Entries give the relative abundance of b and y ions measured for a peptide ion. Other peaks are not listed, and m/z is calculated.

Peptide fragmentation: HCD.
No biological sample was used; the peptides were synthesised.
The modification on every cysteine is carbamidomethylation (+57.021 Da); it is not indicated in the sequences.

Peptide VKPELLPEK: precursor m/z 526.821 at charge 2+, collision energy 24
147.113|1 (y1)
228.171|27 (b2)
276.155|1 (y2)
373.208|6 (y3)
413.239|23 (y7^2)
454.266|1 (b4)
477.287|6 (y8^2)
486.292|1 (y4)
599.376|2 (y5)
680.434|1 (b6)
728.419|1 (y6)
825.472|100 (y7)
906.529|1 (b8)

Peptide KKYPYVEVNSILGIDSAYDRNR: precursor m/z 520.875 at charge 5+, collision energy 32
129.102|10 (b2^2)
175.119|9 (y1)
223.135|8 (y3^2)
257.197|2 (b2)
280.649|1 (y4^2)
289.162|3 (y2)
340.692|1 (b5^2)
362.180|1 (y5^2)
370.516|1 (y9^3)
390.226|1 (b6^2)
397.699|2 (y6^2)
403.549|3 (b10^3)
420.261|3 (b3)
427.218|2 (y11^3)
441.215|42 (y7^2)
445.263|7 (y3)
454.747|4 (b7^2)
498.728|29 (y8^2)
555.270|13 (y9^2)
561.303|9 (b9^2)
583.781|100 (y10^2)
604.819|22 (b10^2)
640.323|88 (y11^2)
661.361|5 (b11^2)
680.377|1 (b5)
696.865|2 (y12^2)
717.903|1 (b12^2)
723.353|1 (y5)
740.381|1 (y13^2)
746.414|1 (b13^2)
779.445|2 (b6)
908.488|2 (b7)
1007.556|1 (b8)
1208.631|1 (b10)

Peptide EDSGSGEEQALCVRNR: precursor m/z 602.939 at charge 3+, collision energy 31
175.119|13 (y1)
245.077|12 (b2)
409.227|4 (y6^2)
444.745|9 (y7^2)
508.775|20 (y8^2)
573.296|42 (y9^2)
637.817|26 (y10^2)
666.328|100 (y11^2)
709.844|48 (y12^2)
738.355|55 (y13^2)
781.871|53 (y14^2)
839.384|15 (y15^2)

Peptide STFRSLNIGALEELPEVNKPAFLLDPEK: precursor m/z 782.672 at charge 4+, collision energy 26
147.113|5 (y1)
187.108|1 (y3^2)
189.087|2 (b2)
357.705|1 (y6^2)
373.208|26 (y3)
403.711|4 (b7^2)
460.253|4 (b8^2)
488.235|4 (y4)
488.764|14 (b9^2)
492.257|2 (b4)
515.284|7 (y9^2)
524.283|23 (b10^2)
532.959|16 (y14^3)
570.654|3 (y15^3)
580.825|8 (b11^2)
601.319|3 (y5)
636.353|5 (y11^2)
645.346|10 (b12^2)
656.682|1 (y17^3)
685.888|5 (y12^2)
692.373|7 (b6)
694.377|2 (y18^3)
709.867|11 (b13^2)
766.409|6 (b14^2)
798.935|100 (y14^2)
806.416|19 (b7)
850.467|3 (y23^3)
855.477|18 (y15^2)
919.500|11 (b8)
919.999|18 (y16^2)
932.509|3 (y8)
951.511|4 (b26^3)
976.521|11 (b9)
980.534|3 (y26^3)
984.520|27 (y17^2)
986.013|5 (b18^2)
994.525|3 (b27^3)
1029.562|12 (y9)
1041.062|9 (y18^2)
1047.558|25 (b10)
1076.580|5 (y19^2)
1105.091|7 (y20^2)
1160.642|6 (b11)
1161.633|5 (y21^2)
1418.727|4 (b13)
1531.812|3 (b14)

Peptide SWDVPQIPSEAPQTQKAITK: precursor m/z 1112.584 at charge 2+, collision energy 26
248.160|2 (y2)
274.119|4 (b2)
361.245|2 (y3)
389.146|22 (b3)
432.282|4 (y4)
488.214|10 (b4)
560.377|2 (y5)
585.267|1 (b5)
713.325|4 (b6)
826.409|23 (b7)
868.981|100 (y16^2)
918.515|17 (y17^2)
932.465|2 (b17^2)
976.028|6 (y18^2)
989.007|1 (b18^2)
1014.594|11 (y9)
1085.631|7 (y10)
1139.537|1 (b10)
1210.574|2 (b11)
1398.759|48 (y13)
1511.843|1 (y14)
1736.954|6 (y16)

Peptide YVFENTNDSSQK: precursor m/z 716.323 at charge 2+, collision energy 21
147.113|5 (y1)
263.139|65 (b2)
275.171|3 (y2)
362.203|5 (y3)
410.207|14 (b3)
447.202|1 (y8^2)
449.235|8 (y4)
539.250|13 (b4)
564.262|5 (y5)
585.257|98 (y10^2)
634.791|7 (y11^2)
653.293|5 (b5)
678.305|11 (y6)
754.341|3 (b6)
779.353|16 (y7)
868.384|1 (b7)
893.396|37 (y8)
983.411|4 (b8)
1022.439|30 (y9)
1070.443|1 (b9)
1169.507|100 (y10)
1268.575|3 (y11)
1285.533|2 (b11)